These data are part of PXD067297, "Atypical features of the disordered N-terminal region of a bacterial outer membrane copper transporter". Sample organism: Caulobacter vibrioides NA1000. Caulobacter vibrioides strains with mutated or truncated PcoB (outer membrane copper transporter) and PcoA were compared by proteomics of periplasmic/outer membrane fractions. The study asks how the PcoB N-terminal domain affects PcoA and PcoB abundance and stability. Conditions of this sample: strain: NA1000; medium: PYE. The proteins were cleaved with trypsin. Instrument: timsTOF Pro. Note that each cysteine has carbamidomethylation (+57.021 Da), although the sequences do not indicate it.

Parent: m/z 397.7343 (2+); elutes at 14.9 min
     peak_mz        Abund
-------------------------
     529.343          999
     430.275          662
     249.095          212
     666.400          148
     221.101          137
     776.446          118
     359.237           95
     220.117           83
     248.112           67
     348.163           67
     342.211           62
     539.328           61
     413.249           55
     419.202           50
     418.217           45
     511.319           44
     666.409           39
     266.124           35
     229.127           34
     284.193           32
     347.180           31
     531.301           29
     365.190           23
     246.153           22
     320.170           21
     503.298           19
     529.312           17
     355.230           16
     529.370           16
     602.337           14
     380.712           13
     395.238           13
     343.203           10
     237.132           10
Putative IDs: {"QHVALAR": "confident, 99%"}
Modified residues: none
Formula: C34H59N13O9
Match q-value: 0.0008
From protein: TonB dependent receptor (CCNA_03615, A0A0H3CDK2)
Organism: Caulobacter vibrioides
Observed mass: 793.454 Da
Fragment ions:
529.343,y5
430.275,y4
249.095,b2-NH3
359.237,y3
248.112,b2-H2O
348.163,b3-NH3
342.211,y3-NH3
413.249,y4-NH3
419.202,b4-NH3
418.217,b4-H2O
666.409,y6
266.124,b2
229.127,y2-NH3
284.193,int(VAL)
347.180,b3-H2O
531.301,b5-H2O
365.190,b3
246.153,y2
355.230,int(VALA)
602.337,b6-H2O
237.132,int(HV)